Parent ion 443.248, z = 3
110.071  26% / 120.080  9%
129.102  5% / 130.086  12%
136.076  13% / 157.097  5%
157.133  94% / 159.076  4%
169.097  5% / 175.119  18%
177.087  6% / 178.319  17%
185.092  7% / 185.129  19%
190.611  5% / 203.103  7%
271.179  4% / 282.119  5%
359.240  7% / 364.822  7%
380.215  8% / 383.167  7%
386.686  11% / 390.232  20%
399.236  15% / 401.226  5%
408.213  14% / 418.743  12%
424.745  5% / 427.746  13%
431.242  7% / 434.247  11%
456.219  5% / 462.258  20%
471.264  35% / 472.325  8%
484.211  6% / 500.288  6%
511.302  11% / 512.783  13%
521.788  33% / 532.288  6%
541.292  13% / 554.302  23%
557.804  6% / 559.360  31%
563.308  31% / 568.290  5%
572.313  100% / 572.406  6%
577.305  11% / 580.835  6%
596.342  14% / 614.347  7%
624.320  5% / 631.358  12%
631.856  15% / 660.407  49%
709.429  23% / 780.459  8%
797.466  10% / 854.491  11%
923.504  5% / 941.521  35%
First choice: AITTSGHTSLAIR
Match probability: 99%
Mods: none | Calculated monoisotopic mass: 1326.7256 Da | Residues the ladder does not order: A1-I2, A11-I12
Identified fragments: 110.071 immonium H; 157.133 a2; 175.119 y1; 185.092 int. TT-H2O; 185.129 b2; 203.103 int. TT; 271.179 y2-NH3; 282.119 int. SGH; 359.240 y3; 383.167 int. TSGH; 390.232 y7-H2O^2; 399.236 y7^2; 418.743 y8-H2O^2; 427.746 y8^2; 462.258 y9-H2O^2; 471.264 y9^2; 472.325 y4; 512.783 y10-H2O^2; 521.788 y10^2; 559.360 y5; 563.308 y11-H2O^2; 572.313 y11^2; 660.407 y6; 797.466 y7; 854.491 y8; 923.504 y9-H2O; 941.521 y9

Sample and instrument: Species in the dataset: Yarrowia lipolytica and Rhodotorula toruloides. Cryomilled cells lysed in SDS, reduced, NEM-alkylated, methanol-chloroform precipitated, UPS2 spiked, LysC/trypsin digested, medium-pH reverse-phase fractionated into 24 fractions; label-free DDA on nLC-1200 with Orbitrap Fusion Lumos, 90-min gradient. Conditions of this sample: strain: IFO0880; material: cells; method: label-free data-dependent acquisition, Orbitrap Fusion Lumos. Digested with trypsin. Acquired with HCD fragmentation.